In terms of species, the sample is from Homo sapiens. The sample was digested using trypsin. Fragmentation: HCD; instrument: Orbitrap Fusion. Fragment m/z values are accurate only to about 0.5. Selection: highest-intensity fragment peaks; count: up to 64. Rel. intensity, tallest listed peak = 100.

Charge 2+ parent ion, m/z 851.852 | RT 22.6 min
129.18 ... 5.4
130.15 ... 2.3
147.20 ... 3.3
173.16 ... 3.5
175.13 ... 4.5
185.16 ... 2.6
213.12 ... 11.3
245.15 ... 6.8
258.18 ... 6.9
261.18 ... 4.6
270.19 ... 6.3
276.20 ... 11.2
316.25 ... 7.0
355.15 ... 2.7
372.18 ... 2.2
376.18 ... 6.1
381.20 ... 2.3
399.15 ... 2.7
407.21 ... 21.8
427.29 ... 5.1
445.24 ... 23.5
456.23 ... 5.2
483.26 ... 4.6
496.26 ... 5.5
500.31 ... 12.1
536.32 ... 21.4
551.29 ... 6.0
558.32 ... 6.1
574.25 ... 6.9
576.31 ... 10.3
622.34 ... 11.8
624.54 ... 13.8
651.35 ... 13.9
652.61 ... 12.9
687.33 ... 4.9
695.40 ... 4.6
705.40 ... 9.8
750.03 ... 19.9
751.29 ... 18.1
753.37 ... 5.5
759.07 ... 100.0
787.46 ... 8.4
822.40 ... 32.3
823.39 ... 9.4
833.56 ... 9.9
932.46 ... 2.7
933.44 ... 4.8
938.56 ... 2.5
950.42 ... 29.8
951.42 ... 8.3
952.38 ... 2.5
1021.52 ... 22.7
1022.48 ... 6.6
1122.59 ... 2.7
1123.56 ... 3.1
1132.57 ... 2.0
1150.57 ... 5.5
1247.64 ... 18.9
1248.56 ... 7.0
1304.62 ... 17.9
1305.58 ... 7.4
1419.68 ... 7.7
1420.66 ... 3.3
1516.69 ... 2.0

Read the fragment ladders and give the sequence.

Precursor m/z 851.852, charge 2+, neutral mass 1701.689 Da.

The y ladder begins at 19.018 (water plus a proton) and is read from the C-terminus:
y1 175.13: +156.11 = R
y? 551.29: +376.16 = an open gap
y? 622.34: +71.05 = A
y? 751.29: +128.95 = E
y? 822.40: +71.11 = A
y? 950.42: +128.02 = K/Q
y? 1021.52: +71.10 = A
y? 1150.57: +129.05 = E
y? 1247.64: +97.07 = P
y? 1304.62: +56.98 = G
y? 1419.68: +115.06 = D
y? 1516.69: +97.01 = P
Delta (MH+ - last y): 186.01 = perhaps W, or A + D, or E + G, or S + V (order unknown)

b series, read from the N-terminus, beginning at a proton (1.007):
b? 399.15: +398.14 = an open gap
b? 456.23: +57.08 = G
b? 753.37: +297.14 = an open gap

What the steps support is [gap 186.01]PDGPEA(K/Q)AEA[gap 376.16]R; they leave the rest open.

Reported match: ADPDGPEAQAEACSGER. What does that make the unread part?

AD accounts for the 186.01 gap (calc. 186.064).
CSGE accounts for the 376.16 gap (calc. 376.105).
Its calculated mass is 1701.690 Da, and the precursor gives 1701.689.

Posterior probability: 0.99
Ion assignments: y1 = 175.13 | y5 = 551.29 | y6 = 622.34 | y7 = 751.29 | y8 = 822.40 | y9 = 950.42 | y10 = 1021.52 | y11 = 1150.57 | y12 = 1247.64 | y12++ = 624.54 | y13 = 1304.62 | y14 = 1419.68 | y15 = 1516.69 | y15++ = 759.07 | b4 = 399.15 | b5 = 456.23 | b8 = 753.37 | y9-H2O = 932.46 | y9-NH3 = 933.44 | y11-H2O = 1132.57 | y15-H2O++ = 750.03 | b4-H2O = 381.20 | y8 13C = 823.39 | y9 13C = 951.42 | y10 13C = 1022.48 | y12 13C = 1248.56 | y13 13C = 1305.58 | y14 13C = 1420.66